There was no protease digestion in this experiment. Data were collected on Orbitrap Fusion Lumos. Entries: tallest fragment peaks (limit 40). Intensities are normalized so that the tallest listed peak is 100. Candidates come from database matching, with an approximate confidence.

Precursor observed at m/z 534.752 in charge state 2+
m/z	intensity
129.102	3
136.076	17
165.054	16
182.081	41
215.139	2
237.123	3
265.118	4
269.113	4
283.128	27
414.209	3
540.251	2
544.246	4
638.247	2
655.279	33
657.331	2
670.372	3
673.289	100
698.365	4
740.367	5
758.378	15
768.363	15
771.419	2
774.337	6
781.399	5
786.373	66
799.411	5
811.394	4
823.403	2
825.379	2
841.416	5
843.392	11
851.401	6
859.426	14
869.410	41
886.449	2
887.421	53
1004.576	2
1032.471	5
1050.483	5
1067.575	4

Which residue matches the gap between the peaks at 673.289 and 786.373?
Gap: 113.084 | Match: leucine or isoleucine (L/I) | Residue mass: 113.084

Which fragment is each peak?
136.076 immonium Y, 182.081 y1, 215.139 internal IT, 265.118 y2-18, 283.128 y2, 414.209 b3, 540.251 b5-18, 655.279 b6-18, 673.289 b6, 758.378 a7, 768.363 b7-18, 786.373 b7, 811.394 y7, 859.426 a8, 869.410 b8-18, 887.421 b8

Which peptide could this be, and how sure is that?
1) EQRSGDITY (confidence 99%)